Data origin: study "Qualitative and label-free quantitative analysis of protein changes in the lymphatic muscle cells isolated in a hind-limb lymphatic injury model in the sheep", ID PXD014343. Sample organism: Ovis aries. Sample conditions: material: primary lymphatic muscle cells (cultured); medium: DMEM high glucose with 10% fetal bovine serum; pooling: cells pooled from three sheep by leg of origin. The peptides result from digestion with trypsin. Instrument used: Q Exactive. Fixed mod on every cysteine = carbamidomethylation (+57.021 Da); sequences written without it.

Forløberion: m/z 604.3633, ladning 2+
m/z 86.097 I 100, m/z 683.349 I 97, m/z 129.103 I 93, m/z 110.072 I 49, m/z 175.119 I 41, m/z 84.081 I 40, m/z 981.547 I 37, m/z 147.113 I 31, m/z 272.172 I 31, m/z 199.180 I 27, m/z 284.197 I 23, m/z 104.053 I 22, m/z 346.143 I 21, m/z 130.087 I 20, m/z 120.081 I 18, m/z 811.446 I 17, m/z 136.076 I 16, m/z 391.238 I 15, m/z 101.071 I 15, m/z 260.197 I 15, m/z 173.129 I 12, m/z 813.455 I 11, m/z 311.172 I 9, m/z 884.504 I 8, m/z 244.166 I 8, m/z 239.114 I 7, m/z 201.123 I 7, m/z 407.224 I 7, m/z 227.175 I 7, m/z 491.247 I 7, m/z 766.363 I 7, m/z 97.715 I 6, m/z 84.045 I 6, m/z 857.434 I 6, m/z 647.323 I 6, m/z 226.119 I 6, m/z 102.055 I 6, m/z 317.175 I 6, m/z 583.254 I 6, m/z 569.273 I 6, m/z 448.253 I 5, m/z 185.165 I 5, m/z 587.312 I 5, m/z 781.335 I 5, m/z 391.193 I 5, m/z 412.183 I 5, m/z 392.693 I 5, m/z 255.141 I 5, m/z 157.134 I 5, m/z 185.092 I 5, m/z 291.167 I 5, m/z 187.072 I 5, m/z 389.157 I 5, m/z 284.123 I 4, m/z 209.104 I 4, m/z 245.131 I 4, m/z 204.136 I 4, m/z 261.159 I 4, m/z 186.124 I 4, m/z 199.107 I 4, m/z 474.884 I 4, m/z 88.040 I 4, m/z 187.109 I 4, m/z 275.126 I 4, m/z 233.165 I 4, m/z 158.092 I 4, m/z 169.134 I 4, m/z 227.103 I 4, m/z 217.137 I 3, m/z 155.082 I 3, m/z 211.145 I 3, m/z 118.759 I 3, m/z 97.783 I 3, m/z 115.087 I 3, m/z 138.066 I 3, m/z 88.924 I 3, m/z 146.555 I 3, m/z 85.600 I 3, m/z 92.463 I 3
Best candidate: IIGLKPQGEPR (almost certain)
Modified residues: none
Chemical formula: C54H94N16O15
Calculated monoisotopic mass: 1206.7085 Da
Precursor neutral mass: 1206.712 Da
Order not shown by the fragments: P6-E9
Labelled peaks:
175.119	y1 +R
272.172	y2 +P
683.349	y6
811.446	y7 +K
981.547	y9 +GL
227.175	b2 +II
284.197	b3 +G
158.092	y1-17
255.141	y2-17
569.273	y5-17
199.180	a2
284.123	internal-GEP
412.183	internal-PQGE
84.045	imm(E-18)
84.081	imm(K-17)
86.097	imm(L/I)
101.071	imm(Q)
102.055	imm(E)